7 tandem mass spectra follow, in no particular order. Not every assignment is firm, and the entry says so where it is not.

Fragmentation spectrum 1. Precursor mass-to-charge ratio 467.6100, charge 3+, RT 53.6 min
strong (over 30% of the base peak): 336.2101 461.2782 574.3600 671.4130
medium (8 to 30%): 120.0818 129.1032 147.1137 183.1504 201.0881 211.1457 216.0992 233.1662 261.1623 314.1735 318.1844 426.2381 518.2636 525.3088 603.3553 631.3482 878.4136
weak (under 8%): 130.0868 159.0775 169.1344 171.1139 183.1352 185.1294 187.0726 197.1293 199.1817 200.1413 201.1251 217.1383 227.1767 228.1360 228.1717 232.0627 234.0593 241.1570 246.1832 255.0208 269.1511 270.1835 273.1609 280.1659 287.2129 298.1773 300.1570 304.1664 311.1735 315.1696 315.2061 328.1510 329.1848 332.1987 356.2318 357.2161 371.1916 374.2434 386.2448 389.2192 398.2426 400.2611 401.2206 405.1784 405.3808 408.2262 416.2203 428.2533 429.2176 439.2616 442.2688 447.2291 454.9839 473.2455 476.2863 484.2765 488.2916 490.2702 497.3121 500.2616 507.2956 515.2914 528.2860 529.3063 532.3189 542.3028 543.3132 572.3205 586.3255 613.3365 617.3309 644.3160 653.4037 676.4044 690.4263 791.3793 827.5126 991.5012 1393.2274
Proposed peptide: FIAELGVPLSQVK
Est. probability: 90%
Competing matches: nothing close
Share of listed intensity explained: 73%
Neutral mass: 1399.808 Da
Stretches of unproven order: F1-I2, E4-L5
Annotation: imm. F = 120.0818 | y1-H2O = 129.1032 | y1-NH3 = 130.0868 | y1 = 147.1137 | internal VP-CO = 169.1344 | internal LG = 171.1139 | internal PL-CO = 183.1504 | internal IA = 185.1294 | internal VP = 197.1293 | internal QV-CO = 200.1413 | internal AE = 201.0881 | internal LS = 201.1251 | internal PL = 211.1457 | internal SQ = 216.0992 | internal QV = 228.1360 | y2-H2O = 228.1717 | a2 = 233.1662 | y2 = 246.1832 | b2 = 261.1623 | internal LGV = 270.1835 | internal PLS-H2O = 280.1659 | internal PLS = 298.1773 | internal ELG = 300.1570 | internal LSQ-H2O = 311.1735 | internal IAE = 314.1735 | internal SQV = 315.1696 | internal LSQ = 329.1848 | b3 = 332.1987 | y6++ = 336.2101 | y3-H2O = 356.2318 | y3-NH3 = 357.2161 | y3 = 374.2434 | internal PLSQ = 426.2381 | internal LSQV = 428.2533 | y4 = 461.2782 | internal PLSQV = 525.3088 | y5 = 574.3600 | a6 = 603.3553 | b6-H2O = 613.3365 | b6 = 631.3482 | y6-H2O = 653.4037 | y6 = 671.4130 | y8 = 827.5126

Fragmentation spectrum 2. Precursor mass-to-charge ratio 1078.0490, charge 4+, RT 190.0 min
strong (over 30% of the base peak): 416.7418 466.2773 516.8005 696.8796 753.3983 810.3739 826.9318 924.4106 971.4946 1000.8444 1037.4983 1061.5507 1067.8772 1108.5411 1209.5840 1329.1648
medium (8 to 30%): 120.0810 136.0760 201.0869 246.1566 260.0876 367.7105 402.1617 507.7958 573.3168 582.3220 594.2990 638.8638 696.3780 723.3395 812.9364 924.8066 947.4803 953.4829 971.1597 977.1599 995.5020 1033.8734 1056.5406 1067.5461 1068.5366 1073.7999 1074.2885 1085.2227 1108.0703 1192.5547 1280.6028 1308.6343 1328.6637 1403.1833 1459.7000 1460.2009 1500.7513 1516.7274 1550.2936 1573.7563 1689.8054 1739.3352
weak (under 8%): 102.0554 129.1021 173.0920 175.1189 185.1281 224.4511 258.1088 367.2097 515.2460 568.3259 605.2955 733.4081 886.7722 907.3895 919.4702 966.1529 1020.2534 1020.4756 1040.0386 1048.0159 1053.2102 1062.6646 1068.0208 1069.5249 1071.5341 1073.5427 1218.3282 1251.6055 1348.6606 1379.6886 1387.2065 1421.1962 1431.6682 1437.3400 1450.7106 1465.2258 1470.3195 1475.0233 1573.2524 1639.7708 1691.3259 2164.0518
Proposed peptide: RAALPSHVVTMLDNFPTNLHPMSQLSAAVTALNSESNFAR as its M+1 isotope
Est. probability: 90%
Competing matches: nothing close
Share of listed intensity explained: 68%
Neutral mass: 4308.167 Da (M+1 peak)
Stretches of unproven order: R1-H7, P16-H20, P21-Q24, L25-S26, S36-F38
Annotation: imm. E = 102.0554 | imm. F = 120.0810 | internal TA = 173.0920 | y1 = 175.1189 | internal AL = 185.1281 | y2 = 246.1566 | b7++ = 367.2097 | b7++ iso1 = 367.7105 | b8++ = 416.7418 | b9++ = 466.2773 | b10-H2O++ = 507.7958 | b10++ = 516.8005 | b11-H2O++ = 573.3168 | b11++ = 582.3220 | y5 = 594.2990 | y11++ = 605.2955 | b12++ = 638.8638 | b13++ = 696.3780 | b13++ iso1 = 696.8796 | y6 = 723.3395 | b7 = 733.4081 | b14++ = 753.3983 | y7 = 810.3739 | b15++ = 826.9318 | b24+++ = 886.7722 | y8-NH3 = 907.3895 | y8 = 924.4106 | b26+++ = 953.4829 | b27+++ = 977.1599 | b28+++ = 1000.8444 | y9-NH3 = 1020.4756 | b29+++ = 1033.8734 | y9 = 1037.4983 | b30+++ = 1067.5461 | b30+++ iso1 = 1067.8772 | prec-NH3++++ = 1073.5427 | prec-NH3++++ iso1 = 1073.7999 | b20++ = 1108.0703 | y10 = 1108.5411 | y11-NH3 = 1192.5547 | y11 = 1209.5840 | y25++ = 1328.6637 | y25++ iso1 = 1329.1648 | y13 = 1379.6886 | b26-NH3++ = 1421.1962 | y14 = 1450.7106 | b27++ = 1465.2258 | b28++ = 1500.7513 | y28++ = 1516.7274 | b29++ = 1550.2936 | y29++ = 1573.2524 | y29++ iso1 = 1573.7563

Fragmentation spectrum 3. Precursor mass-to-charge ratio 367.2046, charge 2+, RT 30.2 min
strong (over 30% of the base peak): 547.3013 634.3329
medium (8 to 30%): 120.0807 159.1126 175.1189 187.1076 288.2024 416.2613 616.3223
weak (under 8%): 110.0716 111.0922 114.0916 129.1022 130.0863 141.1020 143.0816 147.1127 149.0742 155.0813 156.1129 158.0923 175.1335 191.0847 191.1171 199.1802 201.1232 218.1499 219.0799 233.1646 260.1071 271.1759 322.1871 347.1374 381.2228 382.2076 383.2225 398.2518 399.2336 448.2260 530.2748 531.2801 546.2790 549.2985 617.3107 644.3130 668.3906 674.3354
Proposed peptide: VSMQLR
Est. probability: 99%
Competing matches: nothing close
Share of listed intensity explained: 80%
Neutral mass: 732.395 Da
Stretches of unproven order: none
Annotation: y1-NH3 = 158.0923 | a2 = 159.1126 | y1 = 175.1189 | b2 = 187.1076 | internal SM-CO = 191.0847 | internal SM = 219.0799 | internal MQ = 260.1071 | y2-NH3 = 271.1759 | y2 = 288.2024 | internal SMQ = 347.1374 | y3-H2O = 398.2518 | y3-NH3 = 399.2336 | y3 = 416.2613 | y4-NH3 = 530.2748 | y4 = 547.3013 | y5-H2O = 616.3223 | y5-NH3 = 617.3107 | y5 = 634.3329

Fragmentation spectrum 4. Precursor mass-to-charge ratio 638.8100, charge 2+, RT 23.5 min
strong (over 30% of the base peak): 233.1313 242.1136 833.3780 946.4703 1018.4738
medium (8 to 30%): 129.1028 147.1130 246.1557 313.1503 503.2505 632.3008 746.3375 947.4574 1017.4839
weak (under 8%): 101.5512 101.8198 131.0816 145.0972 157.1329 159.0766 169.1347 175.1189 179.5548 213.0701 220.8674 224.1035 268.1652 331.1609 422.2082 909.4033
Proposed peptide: ASTALSNEQQ(deam)AR
Est. probability: 55%
Competing matches: ASTALSNEQ(deam)QAR (40%)
Too few site-determining ions to place the modification firmly.
Neutral mass: 1275.605 Da
Annotation (first sequence): a2 = 131.0816 | b2 = 159.0766 | y1 = 175.1189 | b3-H2O = 242.1136 | y2 = 246.1557 | b4-H2O = 313.1503 | b4 = 331.1609 | y4 = 503.2505 | y5 = 632.3008 | y6 = 746.3375 | y7 = 833.3780 | y8 = 946.4703 | y9 = 1017.4839

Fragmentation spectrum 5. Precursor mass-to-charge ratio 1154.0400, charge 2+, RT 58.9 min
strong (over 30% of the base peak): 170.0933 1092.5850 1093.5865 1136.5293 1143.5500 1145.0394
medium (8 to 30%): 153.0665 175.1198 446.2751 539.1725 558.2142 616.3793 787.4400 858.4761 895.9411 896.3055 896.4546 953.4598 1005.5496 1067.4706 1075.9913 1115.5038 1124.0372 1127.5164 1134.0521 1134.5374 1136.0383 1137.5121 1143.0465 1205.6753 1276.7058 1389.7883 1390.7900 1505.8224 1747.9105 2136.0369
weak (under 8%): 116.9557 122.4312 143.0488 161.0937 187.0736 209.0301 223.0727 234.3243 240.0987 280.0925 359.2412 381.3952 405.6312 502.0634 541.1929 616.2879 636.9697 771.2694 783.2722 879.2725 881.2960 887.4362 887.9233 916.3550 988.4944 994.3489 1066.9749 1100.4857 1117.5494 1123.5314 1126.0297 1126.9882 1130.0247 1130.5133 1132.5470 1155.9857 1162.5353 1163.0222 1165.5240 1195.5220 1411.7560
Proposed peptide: (carb)-QSGEDN(deam)QDLAISFAGNGLSALR
Est. probability: 55%
Competing matches: (carb)-QSGEDNQ(deam)DLAISFAGNGLSALR (35%)
Too few site-determining ions to place the modification firmly.
Neutral mass: 2306.065 Da
Annotation (first sequence): y1 = 175.1198 | y3 = 359.2412 | y4 = 446.2751 | y6 = 616.3793 | y8 = 787.4400 | y9 = 858.4761 | y10 = 1005.5496 | y11 = 1092.5850 | y11 iso1 = 1093.5865 | prec-H2O++ = 1145.0394 | y12 = 1205.6753 | y13 = 1276.7058 | y14 = 1389.7883 | y14 iso1 = 1390.7900 | y17 = 1747.9105 | y21 = 2136.0369

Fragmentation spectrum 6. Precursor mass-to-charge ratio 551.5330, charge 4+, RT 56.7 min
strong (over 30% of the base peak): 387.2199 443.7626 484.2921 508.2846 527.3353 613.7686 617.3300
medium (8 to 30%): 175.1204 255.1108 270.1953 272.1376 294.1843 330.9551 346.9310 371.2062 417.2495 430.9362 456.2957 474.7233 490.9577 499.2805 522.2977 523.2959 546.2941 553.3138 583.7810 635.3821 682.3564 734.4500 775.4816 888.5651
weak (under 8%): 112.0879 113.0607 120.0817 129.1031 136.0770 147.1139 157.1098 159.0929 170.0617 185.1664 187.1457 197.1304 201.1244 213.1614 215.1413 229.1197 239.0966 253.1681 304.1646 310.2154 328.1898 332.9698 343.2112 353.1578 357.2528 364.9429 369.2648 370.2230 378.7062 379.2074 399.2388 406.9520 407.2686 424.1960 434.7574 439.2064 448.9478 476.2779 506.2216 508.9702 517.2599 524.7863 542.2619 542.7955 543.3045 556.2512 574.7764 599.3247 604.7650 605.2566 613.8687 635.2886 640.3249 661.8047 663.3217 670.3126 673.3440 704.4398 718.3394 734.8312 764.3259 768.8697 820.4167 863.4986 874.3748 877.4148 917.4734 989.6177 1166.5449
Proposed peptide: SQNSKDRVIC(cam)ELRAELER
Est. probability: 90%
Competing matches: nothing close
Share of listed intensity explained: 47%
Neutral mass: 2202.103 Da
Stretches of unproven order: S1-C10
Annotation: imm. R-NH3 = 112.0879 | y1-H2O = 157.1098 | y1 = 175.1204 | y2 = 304.1646 | internal RVI = 369.2648 | internal DRV = 371.2062 | y6-NH3++ = 378.7062 | y6++ = 387.2199 | y3-H2O = 399.2388 | y3 = 417.2495 | y7-H2O++ = 434.7574 | y7++ = 443.7626 | internal DRVI = 484.2921 | y8-H2O++ = 499.2805 | y8++ = 508.2846 | y4 = 546.2941 | y5-H2O = 599.3247 | y5 = 617.3300
Probable second peptide in the scan: NTHATTHNAYDLEVIDIFK/4 at m/z 551.28, with y1 = 147.1139 | y2 = 294.1843 | b3 = 353.1578 | y3 = 407.2686 | b4 = 424.1960 | y4 = 522.2977 | y5 = 635.3821 | y6 = 734.4500 | y7 = 863.4986

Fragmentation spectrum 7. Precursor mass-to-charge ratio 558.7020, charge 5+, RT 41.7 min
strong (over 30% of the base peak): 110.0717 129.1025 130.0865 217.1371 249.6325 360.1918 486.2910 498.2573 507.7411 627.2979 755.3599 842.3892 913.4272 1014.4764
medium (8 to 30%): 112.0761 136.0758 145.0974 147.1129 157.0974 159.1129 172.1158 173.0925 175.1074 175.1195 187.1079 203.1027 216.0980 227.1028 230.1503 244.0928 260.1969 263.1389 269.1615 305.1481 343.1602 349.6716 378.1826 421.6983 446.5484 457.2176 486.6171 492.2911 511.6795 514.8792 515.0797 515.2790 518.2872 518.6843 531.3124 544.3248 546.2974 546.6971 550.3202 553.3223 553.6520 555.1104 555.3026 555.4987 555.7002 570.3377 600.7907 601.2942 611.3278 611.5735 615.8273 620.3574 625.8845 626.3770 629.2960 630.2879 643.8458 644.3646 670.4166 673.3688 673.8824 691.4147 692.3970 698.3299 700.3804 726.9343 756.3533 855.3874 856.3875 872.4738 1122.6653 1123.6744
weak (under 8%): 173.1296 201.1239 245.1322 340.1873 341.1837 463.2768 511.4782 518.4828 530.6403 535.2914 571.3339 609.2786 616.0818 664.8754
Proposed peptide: TTKNEVVGRLILGAHSVTASGAEHWR
Est. probability: 99%
Competing matches: nothing close
Share of listed intensity explained: 48%
Neutral mass: 2788.474 Da
Stretches of unproven order: K3-V7, G8-G13, S16-V17, H24-W25
Annotation: imm. H = 110.0717 | internal TA-CO = 145.0974 | b3-H2O++ = 157.0974 | internal SV-CO = 159.1129 | internal TA = 173.0925 | internal VT-CO = 173.1296 | a2 = 175.1074 | y1 = 175.1195 | internal SV = 187.1079 | internal VT = 201.1239 | b2 = 203.1027 | internal ASG = 216.0980 | internal TK = 230.1503 | internal NE = 244.0928 | y3++ = 249.6325 | y8+++ = 305.1481 | internal NEV = 343.1602 | y5++ = 349.6716 | y6++ = 378.1826 | y7++ = 421.6983 | y12+++ = 446.5484 | y8++ = 457.2176 | y3 = 498.2573 | y9++ = 507.7411 | b15+++ = 530.6403 | prec-NH3^5 = 555.3026 | prec-NH3^5 iso1 = 555.4987 | prec-NH3^5 iso2 = 555.7002 | y11++ = 600.7907 | y11++ iso1 = 601.2942 | y4 = 627.2979 | y19+++ = 673.3688 | b13++ = 691.4147 | y5 = 698.3299 | b14++ = 726.9343 | y6 = 755.3599 | y7 = 842.3892 | y8 = 913.4272 | y9 = 1014.4764

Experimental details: Sample: Homo sapiens. The proteins had been digested by trypsin. Which fragmentation method? HCD.